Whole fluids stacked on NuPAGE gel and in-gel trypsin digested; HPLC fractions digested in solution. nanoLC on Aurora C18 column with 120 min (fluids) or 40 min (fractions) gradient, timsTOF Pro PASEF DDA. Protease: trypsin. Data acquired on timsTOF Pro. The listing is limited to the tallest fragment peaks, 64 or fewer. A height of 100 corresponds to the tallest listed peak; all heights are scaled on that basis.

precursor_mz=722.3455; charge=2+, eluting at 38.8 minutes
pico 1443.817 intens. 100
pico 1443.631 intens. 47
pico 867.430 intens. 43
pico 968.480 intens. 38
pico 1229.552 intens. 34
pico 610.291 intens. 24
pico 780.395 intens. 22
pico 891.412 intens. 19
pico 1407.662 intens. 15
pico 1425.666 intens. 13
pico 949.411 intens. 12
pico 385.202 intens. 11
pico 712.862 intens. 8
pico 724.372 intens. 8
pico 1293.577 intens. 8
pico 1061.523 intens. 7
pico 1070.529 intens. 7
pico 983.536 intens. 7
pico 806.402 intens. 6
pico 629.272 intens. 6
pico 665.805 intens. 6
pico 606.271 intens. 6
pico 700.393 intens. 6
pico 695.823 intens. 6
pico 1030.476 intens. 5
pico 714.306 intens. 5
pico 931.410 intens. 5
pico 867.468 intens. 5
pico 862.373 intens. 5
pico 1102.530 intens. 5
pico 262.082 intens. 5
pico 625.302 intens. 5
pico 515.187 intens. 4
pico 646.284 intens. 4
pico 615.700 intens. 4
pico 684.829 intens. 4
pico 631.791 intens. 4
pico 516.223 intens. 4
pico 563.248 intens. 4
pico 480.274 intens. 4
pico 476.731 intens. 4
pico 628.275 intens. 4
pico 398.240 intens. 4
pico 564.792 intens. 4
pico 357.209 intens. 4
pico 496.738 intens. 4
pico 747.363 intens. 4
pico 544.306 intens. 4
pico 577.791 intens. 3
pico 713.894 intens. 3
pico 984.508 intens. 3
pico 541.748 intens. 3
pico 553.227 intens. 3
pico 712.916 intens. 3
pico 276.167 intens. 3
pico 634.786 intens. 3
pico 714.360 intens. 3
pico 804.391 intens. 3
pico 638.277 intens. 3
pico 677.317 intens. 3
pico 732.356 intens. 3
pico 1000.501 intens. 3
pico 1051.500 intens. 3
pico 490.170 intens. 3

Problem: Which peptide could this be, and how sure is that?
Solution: LTC(+57.02)TTSGLSFNSR [0.99]

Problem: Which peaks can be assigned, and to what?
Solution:
ion	m/z
y11-H2O++	606.271
y5+	610.291
b6-H2O+	646.284
y12++	665.805
y7+	780.395
y8+	867.430
y9+	968.480
y11+	1229.552

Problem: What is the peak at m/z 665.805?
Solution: That's y12++ at m/z 665.805, in other words the last 12 residues (TCTTSGLSFNSR), charge 2+.

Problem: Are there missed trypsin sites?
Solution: No, none.